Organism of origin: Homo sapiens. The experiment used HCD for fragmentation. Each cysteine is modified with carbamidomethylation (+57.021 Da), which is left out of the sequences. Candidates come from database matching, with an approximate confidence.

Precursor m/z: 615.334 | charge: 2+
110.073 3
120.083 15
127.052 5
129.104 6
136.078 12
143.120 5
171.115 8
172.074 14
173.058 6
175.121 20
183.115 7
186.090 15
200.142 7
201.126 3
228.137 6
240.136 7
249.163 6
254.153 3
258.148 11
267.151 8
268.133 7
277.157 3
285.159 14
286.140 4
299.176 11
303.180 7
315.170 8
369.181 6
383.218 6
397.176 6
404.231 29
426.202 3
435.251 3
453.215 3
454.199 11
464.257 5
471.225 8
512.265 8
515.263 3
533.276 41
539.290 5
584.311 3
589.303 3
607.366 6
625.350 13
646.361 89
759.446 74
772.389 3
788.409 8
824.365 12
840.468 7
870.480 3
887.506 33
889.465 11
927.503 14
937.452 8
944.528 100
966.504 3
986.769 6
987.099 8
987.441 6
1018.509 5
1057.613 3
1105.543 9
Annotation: internal GL-CO 143.120, internal GL 171.115, b2 173.058, y1 175.121, internal GQ 186.090, internal GLG 228.137, a3 258.148, b3-H2O 268.133, b3 286.140, internal LGQ 299.176, y2 303.180, y5-NH3 2+ 315.170, y3 404.231, y7-H2O 2+ 435.251, b5-H2O 453.215, b5-NH3 454.199, y8-NH3 2+ 464.257, b5 471.225, y4-H2O 515.263, y4 533.276, b6 584.311, y5 646.361, y6 759.446, y7-NH3 870.480, y7 887.506, y8-NH3 927.503, y8 944.528, y9 1057.613
Possible sequences:
1) N(+0.98)GLGQILETQR [almost certain, 99%]
Modified residues: deamidation on N1 | Chemical formula: C51H88N16O19 | Monoisotopic mass: 1228.6412 Da | Matched intensity: 67% | Cleavages seen: 9 of 10 | Observed mass: 1228.653 Da | Order not shown by the fragments: N1-G2